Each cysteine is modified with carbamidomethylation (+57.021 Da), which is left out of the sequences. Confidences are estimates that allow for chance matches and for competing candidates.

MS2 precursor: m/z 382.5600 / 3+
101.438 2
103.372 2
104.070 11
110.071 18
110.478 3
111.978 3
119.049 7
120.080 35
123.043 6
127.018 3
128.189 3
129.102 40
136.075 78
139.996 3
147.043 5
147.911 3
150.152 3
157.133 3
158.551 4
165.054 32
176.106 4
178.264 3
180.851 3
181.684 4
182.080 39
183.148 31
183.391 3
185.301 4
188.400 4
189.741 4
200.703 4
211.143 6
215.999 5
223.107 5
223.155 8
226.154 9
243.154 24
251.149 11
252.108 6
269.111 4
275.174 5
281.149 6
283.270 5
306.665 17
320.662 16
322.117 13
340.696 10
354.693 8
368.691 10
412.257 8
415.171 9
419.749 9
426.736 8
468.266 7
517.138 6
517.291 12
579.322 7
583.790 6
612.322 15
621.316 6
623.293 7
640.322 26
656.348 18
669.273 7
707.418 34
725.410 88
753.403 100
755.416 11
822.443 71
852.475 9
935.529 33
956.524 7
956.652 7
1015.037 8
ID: LPIDKRQLY (99%)
Molecular formula: C53H88N14O14
Calculated mass: 1144.6604 Da
Precursor error: -2.0 ppm
Intensity explained: 30%
Cleavages seen: 5 of 8
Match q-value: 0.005
From protein: N-acetylglucosamine-6-sulfatase (GNS, P15586)
Protein positions: 336-344
Measured neutral mass: 1144.658 Da
Order not fixed by the main ion series: L1-P2, R6-L8
Fragment annotation: 182.080 = y1; 579.322 = y4; 707.418 = y5; 822.443 = y6; 935.529 = y7; 468.266 = y7^2; 211.143 = b2; 275.174 = b5-18^2; 183.148 = a2; 136.075 = Imm-Y

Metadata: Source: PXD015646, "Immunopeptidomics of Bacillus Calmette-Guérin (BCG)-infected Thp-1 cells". Sample details: organism: Homo sapiens infected with Mycobacterium bovis BCG; strain: THP-1; material: macrophage-like cells (PMA-differentiated); treatment: infection with BCG-GFP; extract: HLA class I-bound peptides (W6/32 immunoprecipitation); fraction: pooled odd HPLC fractions. No digest: the peptides were measured without adding a protease. The spectra were recorded on Orbitrap Fusion Lumos.